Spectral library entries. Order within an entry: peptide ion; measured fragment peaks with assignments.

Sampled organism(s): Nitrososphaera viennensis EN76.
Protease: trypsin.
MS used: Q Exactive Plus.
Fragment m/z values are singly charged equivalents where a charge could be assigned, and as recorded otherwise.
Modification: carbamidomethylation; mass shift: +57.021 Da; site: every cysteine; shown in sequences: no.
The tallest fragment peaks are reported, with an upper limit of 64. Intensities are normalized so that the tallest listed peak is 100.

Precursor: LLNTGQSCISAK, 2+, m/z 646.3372
BEGIN PEAKS
[93.518,8];
[97.423,7];
[129.102,30] y1-H2O;
[133.986,6];
[144.690,7];
[155.961,8];
[199.180,100] a2;
[216.098,16] internal-NT;
[224.087,10];
[227.175,16] b2;
[244.166,8];
[287.269,7];
[326.225,7];
[341.220,7] b3;
[578.292,9] y5;
[665.322,9] y6;
[850.402,46] y8;
[870.963,8];
[951.459,10] y9;
[1065.495,36] y10;
[1178.587,8] y11;
[1216.054,9]
END PEAKS
Reliability: 99%